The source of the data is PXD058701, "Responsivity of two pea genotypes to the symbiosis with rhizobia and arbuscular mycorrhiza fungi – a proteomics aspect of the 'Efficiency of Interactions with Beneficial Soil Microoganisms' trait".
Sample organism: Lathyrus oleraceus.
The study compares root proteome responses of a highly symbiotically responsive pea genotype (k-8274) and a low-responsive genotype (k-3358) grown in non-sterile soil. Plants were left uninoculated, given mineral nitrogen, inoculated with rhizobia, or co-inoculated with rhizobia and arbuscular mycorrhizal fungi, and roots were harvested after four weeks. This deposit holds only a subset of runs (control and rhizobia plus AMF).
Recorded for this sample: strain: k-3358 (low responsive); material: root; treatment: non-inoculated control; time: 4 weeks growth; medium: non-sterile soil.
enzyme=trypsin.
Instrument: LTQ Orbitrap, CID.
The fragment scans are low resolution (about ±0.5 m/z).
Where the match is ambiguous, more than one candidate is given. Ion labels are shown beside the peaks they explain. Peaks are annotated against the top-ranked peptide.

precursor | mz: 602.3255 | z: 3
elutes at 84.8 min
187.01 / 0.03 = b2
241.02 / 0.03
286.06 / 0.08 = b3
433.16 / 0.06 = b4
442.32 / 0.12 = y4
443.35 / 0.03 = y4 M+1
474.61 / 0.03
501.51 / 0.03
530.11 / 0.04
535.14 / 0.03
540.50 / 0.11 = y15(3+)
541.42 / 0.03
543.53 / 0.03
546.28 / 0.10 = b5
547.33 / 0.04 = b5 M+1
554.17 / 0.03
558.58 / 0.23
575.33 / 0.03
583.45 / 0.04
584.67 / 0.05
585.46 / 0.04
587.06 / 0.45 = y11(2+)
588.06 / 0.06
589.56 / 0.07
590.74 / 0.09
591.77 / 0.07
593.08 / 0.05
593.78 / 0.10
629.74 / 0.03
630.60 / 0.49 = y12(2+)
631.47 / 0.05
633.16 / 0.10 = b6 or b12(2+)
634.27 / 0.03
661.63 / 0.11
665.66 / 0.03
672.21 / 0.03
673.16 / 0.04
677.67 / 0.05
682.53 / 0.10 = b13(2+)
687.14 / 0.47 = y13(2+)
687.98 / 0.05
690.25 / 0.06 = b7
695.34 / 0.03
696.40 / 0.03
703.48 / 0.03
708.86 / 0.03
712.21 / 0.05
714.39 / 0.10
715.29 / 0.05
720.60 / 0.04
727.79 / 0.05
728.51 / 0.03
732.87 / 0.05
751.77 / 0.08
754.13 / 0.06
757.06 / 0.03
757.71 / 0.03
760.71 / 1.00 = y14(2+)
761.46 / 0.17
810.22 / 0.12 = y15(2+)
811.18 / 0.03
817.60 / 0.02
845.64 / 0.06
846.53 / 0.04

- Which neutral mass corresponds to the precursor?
  Evaluating 3 × (m/z − 1.00728) gives 1803.955 Da.

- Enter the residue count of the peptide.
  A total of 17 residues.

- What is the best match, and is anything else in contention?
  DAVFLSGGPEYKVPLGR - very high, 99%

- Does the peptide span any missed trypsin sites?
  Total missed: 1 (after K12).

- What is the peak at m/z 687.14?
  It is y13(2+) at m/z 687.14: the last 13 residues (LSGGPEYKVPLGR), charge 2+.